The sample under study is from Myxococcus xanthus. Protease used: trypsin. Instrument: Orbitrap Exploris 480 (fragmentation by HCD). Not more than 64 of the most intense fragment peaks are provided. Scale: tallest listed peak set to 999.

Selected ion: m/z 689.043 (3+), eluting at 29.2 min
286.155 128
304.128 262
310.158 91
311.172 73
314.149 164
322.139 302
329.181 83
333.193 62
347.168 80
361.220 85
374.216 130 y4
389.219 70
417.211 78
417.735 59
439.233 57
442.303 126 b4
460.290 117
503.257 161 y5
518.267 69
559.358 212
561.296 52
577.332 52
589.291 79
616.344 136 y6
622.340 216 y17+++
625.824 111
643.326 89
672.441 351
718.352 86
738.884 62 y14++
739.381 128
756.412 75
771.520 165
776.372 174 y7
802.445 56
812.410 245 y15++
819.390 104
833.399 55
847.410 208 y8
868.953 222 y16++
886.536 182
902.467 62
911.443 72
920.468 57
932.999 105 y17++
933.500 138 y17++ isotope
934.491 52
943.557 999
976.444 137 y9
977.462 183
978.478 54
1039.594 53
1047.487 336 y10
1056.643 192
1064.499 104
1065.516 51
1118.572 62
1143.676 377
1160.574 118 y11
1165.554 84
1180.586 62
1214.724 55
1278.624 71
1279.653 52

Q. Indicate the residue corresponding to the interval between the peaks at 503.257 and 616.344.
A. A residue mass of 113.084, that of leucine or isoleucine (L/I), matches the observed gap of 113.087.

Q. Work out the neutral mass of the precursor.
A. Mass (neutral) 2064.107 Da, computed as (m/z − 1.00728) × 3.

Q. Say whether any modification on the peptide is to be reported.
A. Yes: carbamidomethylation on C13.

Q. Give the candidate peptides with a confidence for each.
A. SIKLFTSKIAEAC(cam)LEGAAR (confidence 99%)
Probable co-eluting peptide: YASIGDVIVVSVR, 2+, precursor 689.39. Ions: 322.14 b3 | 361.22 y3 | 460.29 y4 | 559.36 y5 | 672.44 y6 | 886.54 y8 | 943.56 y9 | 1056.64 y10 | 1143.68 y11